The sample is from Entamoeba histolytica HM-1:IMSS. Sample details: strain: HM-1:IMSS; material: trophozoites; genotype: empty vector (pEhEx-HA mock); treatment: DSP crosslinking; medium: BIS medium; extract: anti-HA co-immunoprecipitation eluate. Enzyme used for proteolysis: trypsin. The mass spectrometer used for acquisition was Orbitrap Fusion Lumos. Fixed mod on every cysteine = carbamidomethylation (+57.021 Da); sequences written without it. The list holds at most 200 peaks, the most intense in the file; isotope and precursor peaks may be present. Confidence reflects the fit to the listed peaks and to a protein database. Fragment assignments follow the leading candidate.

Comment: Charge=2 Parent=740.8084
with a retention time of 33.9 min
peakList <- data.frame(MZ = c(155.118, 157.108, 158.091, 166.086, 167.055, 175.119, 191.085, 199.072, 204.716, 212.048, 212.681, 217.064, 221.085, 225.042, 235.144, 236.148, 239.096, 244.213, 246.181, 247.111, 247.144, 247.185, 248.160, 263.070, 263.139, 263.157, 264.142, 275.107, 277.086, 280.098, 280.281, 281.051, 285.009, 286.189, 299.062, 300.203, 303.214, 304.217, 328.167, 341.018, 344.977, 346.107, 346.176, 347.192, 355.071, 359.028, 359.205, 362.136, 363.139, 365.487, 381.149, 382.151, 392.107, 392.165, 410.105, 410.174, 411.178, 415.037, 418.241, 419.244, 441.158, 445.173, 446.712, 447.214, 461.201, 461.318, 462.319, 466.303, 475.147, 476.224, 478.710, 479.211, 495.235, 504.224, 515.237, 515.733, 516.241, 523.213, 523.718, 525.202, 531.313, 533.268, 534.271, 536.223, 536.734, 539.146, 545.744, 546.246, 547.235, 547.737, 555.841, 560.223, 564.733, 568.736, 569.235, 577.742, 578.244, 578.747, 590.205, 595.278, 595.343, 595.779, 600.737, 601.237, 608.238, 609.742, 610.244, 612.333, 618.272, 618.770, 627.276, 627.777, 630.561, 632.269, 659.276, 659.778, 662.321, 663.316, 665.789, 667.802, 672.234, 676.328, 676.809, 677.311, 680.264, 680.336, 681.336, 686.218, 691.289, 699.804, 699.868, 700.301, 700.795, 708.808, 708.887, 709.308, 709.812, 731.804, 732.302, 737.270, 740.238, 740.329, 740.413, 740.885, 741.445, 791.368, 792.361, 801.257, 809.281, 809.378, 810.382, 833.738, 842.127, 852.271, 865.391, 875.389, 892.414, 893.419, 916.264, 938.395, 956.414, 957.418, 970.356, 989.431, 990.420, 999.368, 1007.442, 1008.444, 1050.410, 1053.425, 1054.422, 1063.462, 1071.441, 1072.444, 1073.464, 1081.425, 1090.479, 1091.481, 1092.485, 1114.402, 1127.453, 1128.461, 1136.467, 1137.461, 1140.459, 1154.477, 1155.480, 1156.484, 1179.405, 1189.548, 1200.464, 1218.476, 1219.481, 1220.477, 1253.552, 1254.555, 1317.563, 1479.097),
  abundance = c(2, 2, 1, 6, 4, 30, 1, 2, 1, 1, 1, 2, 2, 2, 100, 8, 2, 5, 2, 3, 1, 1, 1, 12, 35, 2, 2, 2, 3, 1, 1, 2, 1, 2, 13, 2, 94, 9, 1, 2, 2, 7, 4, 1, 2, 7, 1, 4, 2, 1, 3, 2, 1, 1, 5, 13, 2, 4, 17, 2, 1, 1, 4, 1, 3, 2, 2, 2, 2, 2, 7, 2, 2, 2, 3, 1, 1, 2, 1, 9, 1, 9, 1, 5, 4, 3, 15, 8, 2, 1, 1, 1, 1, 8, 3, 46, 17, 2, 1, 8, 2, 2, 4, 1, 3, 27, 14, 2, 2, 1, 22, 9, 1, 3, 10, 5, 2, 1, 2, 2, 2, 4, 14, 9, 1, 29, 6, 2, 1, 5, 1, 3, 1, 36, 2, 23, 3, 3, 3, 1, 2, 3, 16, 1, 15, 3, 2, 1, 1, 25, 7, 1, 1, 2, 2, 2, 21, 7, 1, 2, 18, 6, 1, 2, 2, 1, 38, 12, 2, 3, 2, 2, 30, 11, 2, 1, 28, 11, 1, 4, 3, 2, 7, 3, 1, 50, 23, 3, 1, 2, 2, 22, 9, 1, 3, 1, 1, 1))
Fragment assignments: [(175.119, "y1+"), (303.214, "y2+"), (418.241, "y3+"), (533.268, "y4+"), (680.336, "y5+"), (809.378, "y6+"), (956.414, "y7+"), (478.710, "y7++"), (1071.441, "y8+"), (536.223, "y8++"), (1218.476, "y9+"), (609.742, "y9++"), (659.276, "y10++"), (263.139, "b2+"), (410.174, "b3+"), (525.202, "b4+"), (672.234, "b5+"), (157.108, "y1-H2O+"), (158.091, "y1-NH3+"), (286.189, "y2-NH3+"), (662.321, "y5-H2O+"), (791.368, "y6-H2O+"), (892.414, "y7-CH4SO+"), (938.395, "y7-H2O+"), (446.712, "y7-CH4SO++"), (1007.442, "y8-CH4SO+"), (1053.425, "y8-H2O+"), (504.224, "y8-CH4SO++"), (1154.477, "y9-CH4SO+"), (1200.464, "y9-H2O+"), (577.742, "y9-CH4SO++"), (600.737, "y9-H2O++"), (1253.552, "y10-CH4SO+"), (627.276, "y10-CH4SO++"), (346.176, "b3-CH4SO+"), (392.165, "b3-H2O+"), (461.201, "b4-CH4SO+"), (608.238, "b5-CH4SO+"), (1114.402, "b9-CH4SO+"), (235.144, "a2+"), (708.808, "precursor-CH4SO++"), (731.804, "precursor-H2O++"), (247.111, "int(VM(+15.99))"), (263.070, "int(M(+15.99)D)"), (277.086, "int(M(+15.99)E)"), (362.136, "int(VM(+15.99)D)"), (410.105, "int(M(+15.99)DM(+15.99))"), (539.146, "int(M(+15.99)DM(+15.99)E)"), (236.148, "a2+ 13C"), (264.142, "b2+ 13C"), (304.217, "y2+ 13C"), (363.139, "int(VM(+15.99)D) 13C"), (411.178, "b3+ 13C"), (419.244, "y3+ 13C"), (447.214, "y7-CH4SO++ 13C"), (479.211, "y7++ 13C"), (534.271, "y4+ 13C"), (578.244, "y9-CH4SO++ 13C"), (578.747, "y9-CH4SO++ 13C2"), (601.237, "y9-H2O++ 13C"), (610.244, "y9++ 13C"), (627.777, "y10-CH4SO++ 13C"), (659.778, "y10++ 13C"), (681.336, "y5+ 13C"), (709.308, "precursor-CH4SO++ 13C"), (709.812, "precursor-CH4SO++ 13C2"), (732.302, "precursor-H2O++ 13C"), (810.382, "y6+ 13C"), (893.419, "y7-CH4SO+ 13C"), (957.418, "y7+ 13C"), (1008.444, "y8-CH4SO+ 13C"), (1054.422, "y8-H2O+ 13C"), (1072.444, "y8+ 13C"), (1155.480, "y9-CH4SO+ 13C"), (1156.484, "y9-CH4SO+ 13C2"), (1219.481, "y9+ 13C"), (1220.477, "y9+ 13C2"), (1254.555, "y10-CH4SO+ 13C")]
Best match: YVM(+15.99)DM(+15.99)EFDDKR (very strong, 99%)
Mods: oxidation on M3 and oxidation on M5
Theoretical neutral mass: 1479.6010 Da
Precursor mass error: +0.8 ppm
Explained intensity: 73%
Cleavages seen: 10 of 10
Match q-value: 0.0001